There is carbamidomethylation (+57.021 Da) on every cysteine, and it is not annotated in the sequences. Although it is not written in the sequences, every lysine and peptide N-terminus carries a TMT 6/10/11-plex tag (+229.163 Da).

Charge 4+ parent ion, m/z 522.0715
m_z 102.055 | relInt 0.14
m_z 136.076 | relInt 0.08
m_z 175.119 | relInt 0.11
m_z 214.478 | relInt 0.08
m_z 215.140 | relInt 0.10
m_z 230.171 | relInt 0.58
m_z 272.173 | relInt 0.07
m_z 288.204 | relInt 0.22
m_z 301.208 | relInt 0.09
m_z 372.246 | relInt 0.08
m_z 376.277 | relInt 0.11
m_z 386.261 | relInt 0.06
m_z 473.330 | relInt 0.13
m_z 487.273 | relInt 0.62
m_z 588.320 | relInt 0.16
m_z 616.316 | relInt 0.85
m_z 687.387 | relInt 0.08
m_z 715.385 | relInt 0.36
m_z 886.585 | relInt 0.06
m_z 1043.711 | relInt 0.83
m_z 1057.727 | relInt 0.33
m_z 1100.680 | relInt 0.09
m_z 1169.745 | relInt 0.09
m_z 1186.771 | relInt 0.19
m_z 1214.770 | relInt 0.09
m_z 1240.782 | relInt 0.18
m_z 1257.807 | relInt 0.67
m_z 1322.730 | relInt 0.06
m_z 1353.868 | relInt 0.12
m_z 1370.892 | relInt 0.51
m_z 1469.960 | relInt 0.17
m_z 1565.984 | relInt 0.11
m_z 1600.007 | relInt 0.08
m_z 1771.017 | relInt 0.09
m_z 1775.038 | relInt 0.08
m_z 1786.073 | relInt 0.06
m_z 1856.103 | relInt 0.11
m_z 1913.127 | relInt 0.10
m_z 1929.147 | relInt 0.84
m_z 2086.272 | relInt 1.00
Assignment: AADEVLAEAKKPR 99%
Modified residues: only the fixed ones
Calculated mass: 2084.2562 Da
Cleavages seen: 10 of 12
Source protein: Parafibromin (CDC73, Q6P1J9)
Precursor neutral mass: 2084.257 Da
Residues the ladder does not order: A9-K11
Ion assignments:
* 102.055 = imm E
* 175.119 = y1
* 230.171 = whole tag
* 272.173 = y2
* 301.208 = b1
* 372.246 = b2
* 487.273 = b3
* 588.320 = a4
* 616.316 = b4
* 687.387 = a5
* 715.385 = b5
* 1057.727 = y5
* 1169.745 = y6-NH3
* 1186.771 = y6
* 1240.782 = y7-NH3
* 1257.807 = y7
* 1353.868 = y8-NH3
* 1370.892 = y8
* 1469.960 = y9

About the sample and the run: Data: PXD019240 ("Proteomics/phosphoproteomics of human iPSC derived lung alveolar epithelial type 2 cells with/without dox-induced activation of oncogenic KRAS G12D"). Species of origin: Homo sapiens. Sample conditions: strain: iPSC line with NKX2-1 GFP and SFTPC tdTomato reporters; material: iPSC-derived alveolar epithelial type 2 cells; genotype: doxycycline-inducible KRAS G12D in AAVS1; extract: whole proteome; tmt mix: doxycycline vs vehicle. The proteins had been digested by trypsin. Data acquired on Q Exactive HF-X. Fragment m/z values are singly charged equivalents where a charge could be assigned, and as recorded otherwise.